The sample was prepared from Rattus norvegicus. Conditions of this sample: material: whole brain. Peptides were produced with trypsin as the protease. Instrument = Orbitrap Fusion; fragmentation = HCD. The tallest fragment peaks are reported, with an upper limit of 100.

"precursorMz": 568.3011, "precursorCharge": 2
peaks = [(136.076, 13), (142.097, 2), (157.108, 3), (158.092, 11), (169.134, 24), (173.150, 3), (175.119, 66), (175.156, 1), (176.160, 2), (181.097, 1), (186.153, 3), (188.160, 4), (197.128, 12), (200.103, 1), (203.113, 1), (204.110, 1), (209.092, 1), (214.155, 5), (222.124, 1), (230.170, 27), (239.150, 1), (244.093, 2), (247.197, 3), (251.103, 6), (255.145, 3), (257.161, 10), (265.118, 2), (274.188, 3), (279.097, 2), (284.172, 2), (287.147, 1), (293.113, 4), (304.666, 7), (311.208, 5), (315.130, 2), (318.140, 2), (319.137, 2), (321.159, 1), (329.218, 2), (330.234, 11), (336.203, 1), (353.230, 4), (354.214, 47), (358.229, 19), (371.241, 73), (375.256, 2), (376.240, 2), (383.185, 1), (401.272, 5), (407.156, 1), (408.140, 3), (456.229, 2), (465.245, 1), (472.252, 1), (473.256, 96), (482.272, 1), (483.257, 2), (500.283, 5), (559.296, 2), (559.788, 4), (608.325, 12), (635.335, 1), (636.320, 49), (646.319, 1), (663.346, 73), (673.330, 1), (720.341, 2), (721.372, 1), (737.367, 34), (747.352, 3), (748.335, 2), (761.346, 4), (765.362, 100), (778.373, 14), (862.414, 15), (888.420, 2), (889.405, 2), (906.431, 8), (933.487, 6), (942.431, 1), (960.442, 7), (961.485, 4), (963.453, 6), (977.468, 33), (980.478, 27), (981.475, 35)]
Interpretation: [TMT6plex]-QDYEPVR
Probability: 99%
PTMs: a TMT 6/10/11-plex tag on the N-terminus
Molecular formula: C47[13C]4H79N12[15N]O16
Monoisotopic mass: 1134.5872 Da
Cleavages seen: 6 of 6
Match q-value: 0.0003
Protein: Plasma membrane calcium-transporting ATPase 2 (Atp2b2, P11506)
Protein positions: 582-588
Organism: Rattus norvegicus
Precursor neutral mass: 1134.588 Da
Identified fragments: {"immonium Y": 136.08, "y1-H2O": 157.11, "y1-NH3": 158.09, "int(PV-CO)": 169.13, "y1": 175.12, "int(PV)": 197.13, "cleaved tag": 230.17, "int(DY-CO)": 251.10, "y2-NH3": 257.16, "int(YE-CO)": 265.12, "y2": 274.19, "int(DY)": 279.10, "int(YE)": 293.11, "a1": 330.23, "y3-H2O": 353.23, "y3-NH3": 354.21, "b1": 358.23, "y3": 371.24, "int(DYE)": 408.14, "b2-NH3": 456.23, "b2": 473.26, "y4-H2O": 482.27, "y4-NH3": 483.26, "y4": 500.28, "parent-H2O^2+": 559.30, "parent-NH3^2+": 559.79, "a3": 608.33, "b3": 636.32, "y5-NH3": 646.32, "y5": 663.35, "a4": 737.37, "b4-H2O": 747.35, "b4-NH3": 748.34, "y6-NH3": 761.35, "b4": 765.36, "y6": 778.37, "b5": 862.41, "a6": 933.49, "b6": 961.49}